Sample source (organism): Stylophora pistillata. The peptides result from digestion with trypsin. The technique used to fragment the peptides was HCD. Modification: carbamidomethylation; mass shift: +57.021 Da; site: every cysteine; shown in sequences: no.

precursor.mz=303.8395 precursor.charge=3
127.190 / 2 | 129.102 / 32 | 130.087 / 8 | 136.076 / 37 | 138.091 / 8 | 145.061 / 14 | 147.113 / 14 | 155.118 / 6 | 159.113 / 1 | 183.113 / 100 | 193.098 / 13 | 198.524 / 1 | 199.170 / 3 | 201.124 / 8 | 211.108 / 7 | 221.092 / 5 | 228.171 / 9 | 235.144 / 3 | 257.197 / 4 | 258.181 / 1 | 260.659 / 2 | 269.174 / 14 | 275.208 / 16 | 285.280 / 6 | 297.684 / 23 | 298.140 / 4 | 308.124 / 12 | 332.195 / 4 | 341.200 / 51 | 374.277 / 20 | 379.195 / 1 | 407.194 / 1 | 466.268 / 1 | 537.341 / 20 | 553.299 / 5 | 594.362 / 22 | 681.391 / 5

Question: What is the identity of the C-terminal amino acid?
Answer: Lysine, i.e. K.

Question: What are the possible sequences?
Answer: EVSGYVKK [99%]

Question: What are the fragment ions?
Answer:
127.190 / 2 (none) | 129.102 / 32 (y1-18) | 130.087 / 8 (y1-17) | 136.076 / 37 (Imm-Y) | 138.091 / 8 (none) | 145.061 / 14 (internal SG) | 147.113 / 14 (y1) | 155.118 / 6 (none) | 159.113 / 1 (none) | 183.113 / 100 (none) | 193.098 / 13 (internal GY-28) | 198.524 / 1 (none) | 199.170 / 3 (none) | 201.124 / 8 (a2) | 211.108 / 7 (b2-18) | 221.092 / 5 (internal GY) | 228.171 / 9 (internal VK) | 235.144 / 3 (none) | 257.197 / 4 (y2-18) | 258.181 / 1 (y2-17) | 260.659 / 2 (y4-17(2+)) | 269.174 / 14 (y4(2+)) | 275.208 / 16 (y2) | 285.280 / 6 (none) | 297.684 / 23 (y5(2+)) | 298.140 / 4 (b3-18) | 308.124 / 12 (internal SGY) | 332.195 / 4 (y6-18(2+)) | 341.200 / 51 (y6(2+)) | 374.277 / 20 (y3) | 379.195 / 1 (none) | 407.194 / 1 (internal VSGY) | 466.268 / 1 (none) | 537.341 / 20 (y4) | 553.299 / 5 (none) | 594.362 / 22 (y5) | 681.391 / 5 (y6)

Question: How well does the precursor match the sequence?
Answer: Theory gives m/z 303.8395; the error is then -0.1 ppm.

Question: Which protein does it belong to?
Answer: Elongation factor 1-alpha (eef1a, A0A2B4S5X0), residues 173 to 180.

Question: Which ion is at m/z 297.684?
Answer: m/z 297.684 is y5(2+): the last 5 residues (GYVKK), charge 2+.